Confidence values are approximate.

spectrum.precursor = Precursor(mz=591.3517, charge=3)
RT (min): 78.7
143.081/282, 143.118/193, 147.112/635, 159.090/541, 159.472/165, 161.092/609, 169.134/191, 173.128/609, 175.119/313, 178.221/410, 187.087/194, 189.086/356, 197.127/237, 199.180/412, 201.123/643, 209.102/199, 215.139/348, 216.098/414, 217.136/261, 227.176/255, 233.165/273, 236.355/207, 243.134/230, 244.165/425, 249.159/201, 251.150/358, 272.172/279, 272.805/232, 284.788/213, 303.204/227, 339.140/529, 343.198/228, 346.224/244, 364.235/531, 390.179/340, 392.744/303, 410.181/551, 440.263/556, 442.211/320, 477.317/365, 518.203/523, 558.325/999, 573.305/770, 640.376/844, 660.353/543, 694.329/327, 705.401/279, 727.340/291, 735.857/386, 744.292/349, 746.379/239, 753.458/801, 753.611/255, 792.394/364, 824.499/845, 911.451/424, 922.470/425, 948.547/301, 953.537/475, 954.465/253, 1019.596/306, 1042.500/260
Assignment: ILHLLTQEALSIHGVK
Match probability: 99%
Formula: C81H138N22O22; Theoretical neutral mass: 1771.0356 Da; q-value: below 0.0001; Taxon: Homo sapiens; Neutral mass: 1771.033 Da; Order not shown by the fragments: L5-T6, S11-I12, G14-V15
Annotated peaks:
- 558.325: b10-NH3++
- 824.499: y8
- 640.376: y6
- 753.458: y7
- 147.112: y1
- 440.263: y4
- 364.235: b3
- 953.537: y9
- 199.180: a2
- 477.317: b4
- 1019.596: b9
- 948.547: b8
- 227.176: b2
- 346.224: b6++
- 343.198: internal LTQ
- 303.204: y3

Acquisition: Taxon: Homo sapiens. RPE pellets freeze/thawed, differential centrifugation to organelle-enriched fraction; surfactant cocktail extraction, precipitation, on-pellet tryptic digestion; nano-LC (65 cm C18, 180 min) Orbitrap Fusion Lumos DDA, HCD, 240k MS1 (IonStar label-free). Recorded for this sample: material: retinal pigment epithelium, organelle-enriched fraction; clinical group: early AMD (Minnesota Grading System stage 2). Digest: trypsin. The instrument was Orbitrap Fusion Lumos.